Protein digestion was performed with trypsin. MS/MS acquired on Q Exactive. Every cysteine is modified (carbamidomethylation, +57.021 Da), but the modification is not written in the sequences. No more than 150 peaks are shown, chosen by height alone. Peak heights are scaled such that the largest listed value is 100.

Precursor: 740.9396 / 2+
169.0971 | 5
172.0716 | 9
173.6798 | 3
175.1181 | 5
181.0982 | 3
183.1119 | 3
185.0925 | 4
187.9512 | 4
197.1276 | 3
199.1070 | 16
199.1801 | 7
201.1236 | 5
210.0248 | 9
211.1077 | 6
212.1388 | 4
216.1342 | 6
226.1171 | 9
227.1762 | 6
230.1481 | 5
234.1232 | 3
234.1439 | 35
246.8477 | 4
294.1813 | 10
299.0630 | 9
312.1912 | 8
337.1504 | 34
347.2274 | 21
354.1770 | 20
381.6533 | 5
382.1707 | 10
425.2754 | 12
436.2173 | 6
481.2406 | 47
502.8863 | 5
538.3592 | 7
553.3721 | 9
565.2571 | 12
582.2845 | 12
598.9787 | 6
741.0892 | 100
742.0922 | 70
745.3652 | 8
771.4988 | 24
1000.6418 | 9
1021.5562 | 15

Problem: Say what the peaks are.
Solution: {"172.07": "internal-GN", "181.10": "internal-PT-H2O", "183.11": "a2", "199.11": "internal-PT", "199.18": "internal-LI-CO", "201.12": "internal-VT", "211.11": "b2", "212.14": "internal-TK-H2O", "216.13": "y2-H2O", "227.18": "internal-LI", "230.15": "internal-TK", "234.14": "y2", "294.18": "internal-PTL-H2O", "312.19": "internal-PTL", "347.23": "y3", "354.18": "a4", "382.17": "b4", "425.28": "internal-PTLI", "481.24": "b5", "538.36": "internal-PTLII", "565.26": "b6-NH3", "582.28": "b6", "771.50": "y7", "1000.64": "y9", "1021.56": "b10"}

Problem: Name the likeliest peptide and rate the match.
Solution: (-17.03)-QVGNVTKPTLIISK - almost certain, 99%